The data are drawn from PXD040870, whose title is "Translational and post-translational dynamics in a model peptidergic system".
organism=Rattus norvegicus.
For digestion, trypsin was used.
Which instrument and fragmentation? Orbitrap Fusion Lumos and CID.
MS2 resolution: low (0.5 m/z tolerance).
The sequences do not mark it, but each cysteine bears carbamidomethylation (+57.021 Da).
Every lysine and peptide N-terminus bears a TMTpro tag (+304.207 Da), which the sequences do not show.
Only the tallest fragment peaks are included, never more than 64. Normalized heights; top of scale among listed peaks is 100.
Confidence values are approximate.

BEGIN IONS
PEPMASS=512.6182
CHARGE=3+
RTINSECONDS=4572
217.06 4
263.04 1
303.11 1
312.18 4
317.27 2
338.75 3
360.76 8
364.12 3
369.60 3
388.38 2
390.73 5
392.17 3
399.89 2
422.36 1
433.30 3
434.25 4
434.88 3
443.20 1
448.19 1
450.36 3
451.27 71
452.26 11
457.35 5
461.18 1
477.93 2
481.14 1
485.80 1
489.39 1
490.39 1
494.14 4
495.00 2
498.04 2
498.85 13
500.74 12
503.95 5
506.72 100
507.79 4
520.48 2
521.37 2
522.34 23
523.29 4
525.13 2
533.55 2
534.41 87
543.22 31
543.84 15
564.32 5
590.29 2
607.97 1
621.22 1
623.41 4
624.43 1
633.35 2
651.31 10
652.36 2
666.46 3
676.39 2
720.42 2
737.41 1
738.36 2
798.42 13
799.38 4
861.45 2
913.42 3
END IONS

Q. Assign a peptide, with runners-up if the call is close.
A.
1. QMSFDTAK (99%)

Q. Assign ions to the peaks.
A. {"y3(2+)": 312.18, "y4-18(2+)": 360.76, "b4-18(2+)": 390.73, "y1": 451.27, "y1 13C": 452.26, "b5(2+)": 457.35, "b6-18(2+)": 498.85, "precursor-18(3+)": 506.72, "y2": 522.34, "y2 13C": 523.29, "b7-18(2+)": 534.41, "b7(2+)": 543.22, "b2": 564.32, "b3-18": 633.35, "b3": 651.31, "b3 13C": 652.36, "y4-18": 720.42, "b4": 798.42, "b4 13C": 799.38, "b5": 913.42}

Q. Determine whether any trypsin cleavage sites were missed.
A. Missed sites: 0.